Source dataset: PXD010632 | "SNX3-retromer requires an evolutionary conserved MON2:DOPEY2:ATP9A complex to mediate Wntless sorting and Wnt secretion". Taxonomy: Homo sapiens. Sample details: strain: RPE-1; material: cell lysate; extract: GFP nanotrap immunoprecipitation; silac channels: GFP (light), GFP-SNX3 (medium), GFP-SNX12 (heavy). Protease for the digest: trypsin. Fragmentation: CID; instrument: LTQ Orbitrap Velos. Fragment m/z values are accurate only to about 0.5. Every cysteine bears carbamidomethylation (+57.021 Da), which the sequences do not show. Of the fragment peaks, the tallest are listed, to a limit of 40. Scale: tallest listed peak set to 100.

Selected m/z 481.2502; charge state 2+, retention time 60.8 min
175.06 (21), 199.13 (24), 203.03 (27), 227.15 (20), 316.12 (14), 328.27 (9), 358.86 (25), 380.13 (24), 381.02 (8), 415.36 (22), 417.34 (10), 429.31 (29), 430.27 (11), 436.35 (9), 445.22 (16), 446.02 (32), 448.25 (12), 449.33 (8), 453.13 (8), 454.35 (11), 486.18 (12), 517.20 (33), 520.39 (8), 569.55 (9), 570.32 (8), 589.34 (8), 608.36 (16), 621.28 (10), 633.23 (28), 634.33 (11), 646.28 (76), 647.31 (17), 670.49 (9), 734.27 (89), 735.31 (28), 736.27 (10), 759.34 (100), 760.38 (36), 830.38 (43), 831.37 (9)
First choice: MAIESAGFK(+8) (99%)
Precursor mass error: +3.0 ppm | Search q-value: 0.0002 | Organism: Homo sapiens | Precursor neutral mass: 960.486 Da | Stretches of unproven order: S5-K9
Identified fragments: [(175.06, "a2+"), (203.03, "b2+"), (316.12, "b3+"), (380.13, "y7++"), (445.22, "b4+"), (517.20, "y5+"), (646.28, "y6+"), (647.31, "y6+ iso1"), (759.34, "y7+"), (760.38, "y7+ iso1"), (830.38, "y8+"), (831.37, "y8+ iso1")]